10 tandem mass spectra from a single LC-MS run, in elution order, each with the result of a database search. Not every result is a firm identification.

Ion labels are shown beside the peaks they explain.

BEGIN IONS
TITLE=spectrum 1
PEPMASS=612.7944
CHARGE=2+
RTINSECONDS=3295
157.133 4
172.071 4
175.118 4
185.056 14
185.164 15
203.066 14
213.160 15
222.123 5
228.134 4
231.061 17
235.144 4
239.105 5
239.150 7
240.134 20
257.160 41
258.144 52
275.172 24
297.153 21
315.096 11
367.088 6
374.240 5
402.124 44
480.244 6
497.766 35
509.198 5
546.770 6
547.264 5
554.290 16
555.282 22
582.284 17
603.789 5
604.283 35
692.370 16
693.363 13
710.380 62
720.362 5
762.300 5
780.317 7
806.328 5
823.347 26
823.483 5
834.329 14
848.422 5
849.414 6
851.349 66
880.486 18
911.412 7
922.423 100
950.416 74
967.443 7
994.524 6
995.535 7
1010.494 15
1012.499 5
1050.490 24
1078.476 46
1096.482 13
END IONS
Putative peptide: no reliable match
Measured neutral mass: 1223.574 Da

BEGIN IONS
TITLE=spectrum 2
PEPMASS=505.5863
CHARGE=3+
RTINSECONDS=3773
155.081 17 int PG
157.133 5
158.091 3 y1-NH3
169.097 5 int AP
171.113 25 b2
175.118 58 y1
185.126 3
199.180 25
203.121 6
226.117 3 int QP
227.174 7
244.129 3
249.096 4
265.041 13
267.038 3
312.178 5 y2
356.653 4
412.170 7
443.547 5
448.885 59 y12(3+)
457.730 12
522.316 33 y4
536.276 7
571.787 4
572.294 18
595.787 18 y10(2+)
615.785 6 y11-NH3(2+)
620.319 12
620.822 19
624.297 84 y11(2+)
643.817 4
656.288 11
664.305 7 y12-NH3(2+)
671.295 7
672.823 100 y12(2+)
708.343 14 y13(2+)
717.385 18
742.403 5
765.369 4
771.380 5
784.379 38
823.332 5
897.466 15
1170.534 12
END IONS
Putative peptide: VAPGFEGGQQPLHR + a sodium ion in place of a proton (+21.982 Da) (site open) 90%
Species: Pseudomonas aeruginosa
Measured neutral mass: 1513.737 Da

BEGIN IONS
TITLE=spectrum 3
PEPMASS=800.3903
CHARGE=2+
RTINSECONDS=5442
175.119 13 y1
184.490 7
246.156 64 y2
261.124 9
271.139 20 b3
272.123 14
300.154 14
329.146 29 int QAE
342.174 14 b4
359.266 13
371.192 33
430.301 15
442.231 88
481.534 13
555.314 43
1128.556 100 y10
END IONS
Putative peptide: AAQAEPDEDVLVDAR isolated at M+1 90%
Molecular formula: C66H107N19O27
Calculated monoisotopic mass: 1597.7584 Da
Species: Pseudomonas aeruginosa
Measured neutral mass: 1598.766 Da (M+1 peak)
Residues whose order the peaks leave open: A1-Q3, P6-D13

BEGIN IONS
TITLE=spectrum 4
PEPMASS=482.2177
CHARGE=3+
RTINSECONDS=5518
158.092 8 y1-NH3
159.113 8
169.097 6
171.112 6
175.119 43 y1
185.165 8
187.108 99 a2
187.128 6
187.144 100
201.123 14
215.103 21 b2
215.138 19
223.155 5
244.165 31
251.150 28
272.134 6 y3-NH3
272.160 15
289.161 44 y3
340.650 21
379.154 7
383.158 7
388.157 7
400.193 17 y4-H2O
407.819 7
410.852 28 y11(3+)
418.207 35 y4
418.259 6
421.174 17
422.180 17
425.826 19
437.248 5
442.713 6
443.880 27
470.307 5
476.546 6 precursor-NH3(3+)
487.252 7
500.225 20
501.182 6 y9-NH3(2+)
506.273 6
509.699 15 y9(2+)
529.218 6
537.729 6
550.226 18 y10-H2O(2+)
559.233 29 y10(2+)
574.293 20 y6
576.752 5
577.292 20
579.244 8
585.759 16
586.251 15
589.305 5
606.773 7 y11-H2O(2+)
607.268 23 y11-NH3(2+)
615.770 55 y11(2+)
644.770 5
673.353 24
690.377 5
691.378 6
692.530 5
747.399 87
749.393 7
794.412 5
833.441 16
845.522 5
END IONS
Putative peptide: DVLVNEYGVEGGR, carrying a calcium ion in place of two protons (+37.947 Da) at an undetermined site 90%
Species: Pseudomonas aeruginosa
Measured neutral mass: 1443.631 Da

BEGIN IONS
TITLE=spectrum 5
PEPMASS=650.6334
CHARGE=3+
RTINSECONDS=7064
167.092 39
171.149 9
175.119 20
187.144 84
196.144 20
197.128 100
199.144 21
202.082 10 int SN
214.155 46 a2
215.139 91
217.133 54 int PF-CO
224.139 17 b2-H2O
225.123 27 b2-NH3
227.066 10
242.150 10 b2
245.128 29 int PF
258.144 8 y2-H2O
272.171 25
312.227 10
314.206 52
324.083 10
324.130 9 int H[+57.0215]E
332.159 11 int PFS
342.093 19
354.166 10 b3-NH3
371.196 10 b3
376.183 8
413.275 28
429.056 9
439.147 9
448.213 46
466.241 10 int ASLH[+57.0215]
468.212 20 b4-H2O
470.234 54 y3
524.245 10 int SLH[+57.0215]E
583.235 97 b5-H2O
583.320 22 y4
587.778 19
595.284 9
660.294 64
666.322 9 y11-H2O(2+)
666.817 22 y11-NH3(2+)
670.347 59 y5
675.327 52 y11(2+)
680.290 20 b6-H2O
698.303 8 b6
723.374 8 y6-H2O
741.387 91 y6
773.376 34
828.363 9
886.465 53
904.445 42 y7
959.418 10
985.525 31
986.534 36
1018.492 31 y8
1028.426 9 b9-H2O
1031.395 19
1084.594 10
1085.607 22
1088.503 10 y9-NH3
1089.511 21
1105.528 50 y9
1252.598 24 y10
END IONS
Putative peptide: QLEDDPFSNYASLH[+57.0215]EK 75% or none of these 25%
Measured neutral mass: 1948.878 Da

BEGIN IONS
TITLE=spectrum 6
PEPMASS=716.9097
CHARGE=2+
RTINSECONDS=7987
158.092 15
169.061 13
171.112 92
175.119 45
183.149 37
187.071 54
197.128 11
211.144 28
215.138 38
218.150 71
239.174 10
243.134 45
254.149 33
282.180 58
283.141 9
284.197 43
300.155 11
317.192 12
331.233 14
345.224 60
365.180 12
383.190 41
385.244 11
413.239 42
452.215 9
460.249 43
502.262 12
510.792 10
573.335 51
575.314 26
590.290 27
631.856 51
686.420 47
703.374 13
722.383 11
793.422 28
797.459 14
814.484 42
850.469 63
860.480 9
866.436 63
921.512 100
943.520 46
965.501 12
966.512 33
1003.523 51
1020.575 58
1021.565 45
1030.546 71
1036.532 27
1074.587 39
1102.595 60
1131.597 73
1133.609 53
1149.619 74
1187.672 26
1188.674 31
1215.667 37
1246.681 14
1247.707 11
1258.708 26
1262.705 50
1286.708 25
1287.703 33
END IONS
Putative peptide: not identified
Measured neutral mass: 1431.805 Da

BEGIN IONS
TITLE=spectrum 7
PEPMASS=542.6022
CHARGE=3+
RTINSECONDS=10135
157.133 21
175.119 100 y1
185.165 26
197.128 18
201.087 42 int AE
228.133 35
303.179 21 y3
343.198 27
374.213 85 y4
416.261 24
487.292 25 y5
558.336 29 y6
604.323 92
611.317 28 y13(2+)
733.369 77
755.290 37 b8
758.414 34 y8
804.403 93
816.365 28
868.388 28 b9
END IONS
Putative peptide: SGM[+15.9949]LAADAIAEALAAGR, carrying a sodium ion in place of a proton (+21.982 Da) at an undetermined site 90%
Species: Pseudomonas aeruginosa
Measured neutral mass: 1624.785 Da

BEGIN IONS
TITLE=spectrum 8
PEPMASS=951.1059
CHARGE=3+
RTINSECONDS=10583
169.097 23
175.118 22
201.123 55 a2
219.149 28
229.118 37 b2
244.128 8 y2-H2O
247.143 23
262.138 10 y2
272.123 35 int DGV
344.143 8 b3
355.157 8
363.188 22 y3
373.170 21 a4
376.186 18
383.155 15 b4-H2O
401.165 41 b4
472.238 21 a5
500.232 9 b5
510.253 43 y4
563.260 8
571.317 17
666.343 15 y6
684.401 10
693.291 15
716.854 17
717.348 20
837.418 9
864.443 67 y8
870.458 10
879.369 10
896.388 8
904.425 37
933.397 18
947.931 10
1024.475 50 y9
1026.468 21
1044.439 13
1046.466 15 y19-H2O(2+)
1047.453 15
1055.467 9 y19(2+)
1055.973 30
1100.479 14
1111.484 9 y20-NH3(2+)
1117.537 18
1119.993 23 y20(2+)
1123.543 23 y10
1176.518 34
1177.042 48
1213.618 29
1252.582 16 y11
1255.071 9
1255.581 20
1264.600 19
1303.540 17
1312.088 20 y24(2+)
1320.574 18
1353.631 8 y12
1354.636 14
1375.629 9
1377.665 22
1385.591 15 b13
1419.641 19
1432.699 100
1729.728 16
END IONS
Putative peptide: VEDGVLESEFSGNLTEVC[+57.0215]PTGVFTDK with a sodium ion in place of a proton (+21.982 Da) (unlocalised) 90%
Species: Pseudomonas aeruginosa
Measured neutral mass: 2850.296 Da

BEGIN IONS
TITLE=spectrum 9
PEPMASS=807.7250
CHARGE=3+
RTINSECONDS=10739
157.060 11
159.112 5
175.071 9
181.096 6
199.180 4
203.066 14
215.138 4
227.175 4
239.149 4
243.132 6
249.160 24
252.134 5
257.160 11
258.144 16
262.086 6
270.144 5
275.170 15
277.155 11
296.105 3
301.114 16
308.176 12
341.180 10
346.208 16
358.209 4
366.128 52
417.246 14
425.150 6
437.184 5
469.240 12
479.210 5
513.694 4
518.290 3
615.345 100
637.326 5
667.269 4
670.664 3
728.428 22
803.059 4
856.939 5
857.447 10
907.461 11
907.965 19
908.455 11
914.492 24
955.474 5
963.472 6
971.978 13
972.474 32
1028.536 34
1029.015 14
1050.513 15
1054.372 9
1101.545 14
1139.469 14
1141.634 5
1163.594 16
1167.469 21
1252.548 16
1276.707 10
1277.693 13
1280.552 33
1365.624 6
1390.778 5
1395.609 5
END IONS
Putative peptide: no reliable match
Measured neutral mass: 2420.153 Da

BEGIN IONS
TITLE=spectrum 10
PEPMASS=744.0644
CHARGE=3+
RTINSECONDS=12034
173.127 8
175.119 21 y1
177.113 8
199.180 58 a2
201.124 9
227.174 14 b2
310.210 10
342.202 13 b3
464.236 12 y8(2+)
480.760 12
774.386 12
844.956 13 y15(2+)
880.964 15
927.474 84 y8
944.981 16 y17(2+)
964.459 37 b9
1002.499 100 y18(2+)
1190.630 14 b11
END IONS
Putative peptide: LLDEATLADILLPENMIAPR, carrying a sodium ion in place of a proton (+21.982 Da) at an undetermined site 40% or none of these 60%
Measured neutral mass: 2229.171 Da

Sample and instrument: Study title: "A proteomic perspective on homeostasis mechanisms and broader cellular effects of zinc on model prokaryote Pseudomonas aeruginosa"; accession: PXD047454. Sample species: Pseudomonas aeruginosa PAO1. Cell pellets lysed in HEPES/SDS, benzonase, DTT/iodoacetamide, magnetic bead (SP3-like) clean-up, trypsin digestion; C18 nanoLC 240-min gradient on Q Exactive, DDA top10 and DIA 24 m/z windows. Conditions of this sample: material: cells; medium: M9 minimal medium; time: 16 h (mid-log phase). The peptides come from proteins digested with trypsin. Instrument: Q Exactive.